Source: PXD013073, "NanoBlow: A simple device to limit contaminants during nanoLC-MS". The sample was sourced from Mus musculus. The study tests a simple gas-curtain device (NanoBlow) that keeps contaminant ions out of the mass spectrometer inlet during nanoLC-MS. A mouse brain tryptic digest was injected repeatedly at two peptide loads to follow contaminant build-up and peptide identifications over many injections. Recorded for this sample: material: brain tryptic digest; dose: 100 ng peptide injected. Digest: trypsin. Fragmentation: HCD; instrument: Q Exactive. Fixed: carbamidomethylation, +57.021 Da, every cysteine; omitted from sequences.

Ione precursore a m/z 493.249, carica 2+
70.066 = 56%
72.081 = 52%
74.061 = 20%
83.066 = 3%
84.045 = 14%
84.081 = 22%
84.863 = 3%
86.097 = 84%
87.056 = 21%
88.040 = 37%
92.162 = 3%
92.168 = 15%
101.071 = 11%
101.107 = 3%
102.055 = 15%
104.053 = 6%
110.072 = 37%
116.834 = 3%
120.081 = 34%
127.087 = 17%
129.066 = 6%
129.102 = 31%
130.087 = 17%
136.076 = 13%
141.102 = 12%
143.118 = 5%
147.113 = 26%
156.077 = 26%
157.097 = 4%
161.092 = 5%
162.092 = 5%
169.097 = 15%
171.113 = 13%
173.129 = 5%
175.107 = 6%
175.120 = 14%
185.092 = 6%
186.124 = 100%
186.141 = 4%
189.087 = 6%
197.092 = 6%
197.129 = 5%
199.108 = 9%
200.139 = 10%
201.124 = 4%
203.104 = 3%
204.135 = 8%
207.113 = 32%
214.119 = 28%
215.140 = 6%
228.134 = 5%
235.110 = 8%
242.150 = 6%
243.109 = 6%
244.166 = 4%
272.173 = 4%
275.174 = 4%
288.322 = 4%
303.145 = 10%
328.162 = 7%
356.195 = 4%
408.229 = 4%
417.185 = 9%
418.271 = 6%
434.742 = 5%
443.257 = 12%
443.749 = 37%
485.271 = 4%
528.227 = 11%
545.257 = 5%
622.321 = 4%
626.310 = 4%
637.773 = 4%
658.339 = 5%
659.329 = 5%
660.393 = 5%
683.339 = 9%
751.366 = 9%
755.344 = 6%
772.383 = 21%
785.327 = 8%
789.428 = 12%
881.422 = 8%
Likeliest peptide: NVNIQNFH
Estimated confidence: confident
Mods: none
Matched intensity: 46%
Bonds covered: 6 of 7
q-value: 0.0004
Matched peaks:
ion	m/z
imm V	72.081
imm Q-NH3	84.045
imm L/I	86.097
a1	87.056
imm Q	101.071
imm H	110.072
imm F	120.081
y1	156.077
a2	186.124
b2-NH3	197.092
int. NI-CO	200.139
b2	214.119
int. NI	228.134
int. IQ	242.150
int. QN	243.109
y2	303.145
b3	328.162
int. NIQ	356.195
y3	417.185
y4-NH3	528.227
y4	545.257
y5	658.339
b6	683.339
y6-NH3	755.344
y6	772.383